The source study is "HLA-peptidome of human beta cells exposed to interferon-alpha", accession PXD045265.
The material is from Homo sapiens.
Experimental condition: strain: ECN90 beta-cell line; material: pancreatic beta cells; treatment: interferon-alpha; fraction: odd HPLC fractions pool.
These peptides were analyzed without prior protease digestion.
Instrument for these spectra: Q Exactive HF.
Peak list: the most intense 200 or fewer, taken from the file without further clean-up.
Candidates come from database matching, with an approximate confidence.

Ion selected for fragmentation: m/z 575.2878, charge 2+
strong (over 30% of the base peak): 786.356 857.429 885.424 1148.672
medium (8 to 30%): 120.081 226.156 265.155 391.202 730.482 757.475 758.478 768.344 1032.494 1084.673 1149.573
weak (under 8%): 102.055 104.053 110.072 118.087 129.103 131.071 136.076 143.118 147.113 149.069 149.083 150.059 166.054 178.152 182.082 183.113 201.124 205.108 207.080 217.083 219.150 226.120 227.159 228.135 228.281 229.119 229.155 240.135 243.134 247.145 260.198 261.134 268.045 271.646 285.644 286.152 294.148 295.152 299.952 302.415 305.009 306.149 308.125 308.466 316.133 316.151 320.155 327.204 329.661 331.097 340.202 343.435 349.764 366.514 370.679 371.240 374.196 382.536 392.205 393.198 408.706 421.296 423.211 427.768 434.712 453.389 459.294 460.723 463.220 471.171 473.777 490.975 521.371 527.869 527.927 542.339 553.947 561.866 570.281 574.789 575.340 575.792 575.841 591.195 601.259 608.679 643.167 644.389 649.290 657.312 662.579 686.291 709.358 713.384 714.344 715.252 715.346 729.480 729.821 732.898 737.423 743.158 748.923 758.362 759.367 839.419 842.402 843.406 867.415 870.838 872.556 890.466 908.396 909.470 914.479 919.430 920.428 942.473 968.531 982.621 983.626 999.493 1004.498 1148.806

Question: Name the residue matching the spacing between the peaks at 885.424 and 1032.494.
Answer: Subtraction gives 147.070, which matches the residue mass of phenylalanine (F) (147.068).

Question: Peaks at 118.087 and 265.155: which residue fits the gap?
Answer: With a residue mass of 147.068, phenylalanine (F) matches the gap of 147.068.

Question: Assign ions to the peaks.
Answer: 118.09 y1 | 265.16 y2 | 286.15 b2 | 423.21 b3 | 570.28 b4 | 285.64 b4++ | 657.31 b5 | 786.36 b6 | 885.42 b7 | 1032.49 b8 | 247.15 y2-H2O | 709.36 y6-H2O | 320.16 b5-H2O++ | 768.34 b6-H2O | 867.42 b7-H2O | 758.36 a6 | 857.43 a7 | 1004.50 a8 | 1149.57 precursor | 201.12 internal EV-CO | 217.08 internal SE | 229.12 internal EV | 316.15 internal SEV | 463.22 internal FSEV | 102.06 imm. E | 110.07 imm. H | 120.08 imm. F | 759.37 a6 isotope

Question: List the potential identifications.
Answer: REHFSEVFV [99%]
Likely also present: RLFIGGIPKM(+15.99), 2+, precursor 574.34. Ions: 166.05 y1 | 294.15 y2 | 391.20 y3 | 644.39 b6 | 757.48 b7 | 982.62 b9